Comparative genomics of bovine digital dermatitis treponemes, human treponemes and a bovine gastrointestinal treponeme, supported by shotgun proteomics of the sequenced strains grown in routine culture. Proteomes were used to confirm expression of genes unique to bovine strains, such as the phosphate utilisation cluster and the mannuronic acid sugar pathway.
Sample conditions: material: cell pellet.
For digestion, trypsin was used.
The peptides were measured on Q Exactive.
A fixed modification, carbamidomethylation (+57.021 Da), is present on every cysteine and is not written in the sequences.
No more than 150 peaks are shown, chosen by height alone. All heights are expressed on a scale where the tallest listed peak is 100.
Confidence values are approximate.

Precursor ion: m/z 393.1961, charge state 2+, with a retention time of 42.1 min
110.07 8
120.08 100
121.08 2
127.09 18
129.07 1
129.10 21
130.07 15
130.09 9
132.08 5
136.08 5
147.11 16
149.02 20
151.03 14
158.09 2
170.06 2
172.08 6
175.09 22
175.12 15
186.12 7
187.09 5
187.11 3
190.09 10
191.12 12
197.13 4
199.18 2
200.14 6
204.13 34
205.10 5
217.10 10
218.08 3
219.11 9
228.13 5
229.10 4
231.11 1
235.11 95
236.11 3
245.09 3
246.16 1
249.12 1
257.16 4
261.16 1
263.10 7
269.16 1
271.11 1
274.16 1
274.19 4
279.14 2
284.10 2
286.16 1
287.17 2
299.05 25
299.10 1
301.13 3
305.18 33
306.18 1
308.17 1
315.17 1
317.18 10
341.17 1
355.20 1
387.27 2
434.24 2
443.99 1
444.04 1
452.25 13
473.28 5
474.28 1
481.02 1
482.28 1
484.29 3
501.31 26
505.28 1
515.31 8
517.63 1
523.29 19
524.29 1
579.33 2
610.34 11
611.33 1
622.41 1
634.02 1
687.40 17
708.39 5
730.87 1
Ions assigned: 120.08 = imm. F, 121.08 = imm. F M+1, 129.10 = y1-18, 130.09 = y1-17, 147.11 = y1, 186.12 = y2-18, 187.11 = y2-17, 191.12 = int FA-28, 204.13 = y2, 219.11 = int FA, 231.11 = int FT-18, 235.11 = a2, 236.11 = a2 M+1, 245.09 = b2-18, 249.12 = int FT, 263.10 = b2, 287.17 = y3-18, 305.18 = y3, 434.24 = y4-18, 452.25 = y4, 505.28 = y5-18, 523.29 = y5, 524.29 = y5 M+1
Proposed sequence: DFAFTGK
Conf.: 98%
Alternatives: none in contention
Formula: C37H52N8O11 | Bonds covered: 5 of 6 | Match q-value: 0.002 | Measured neutral mass: 784.378 Da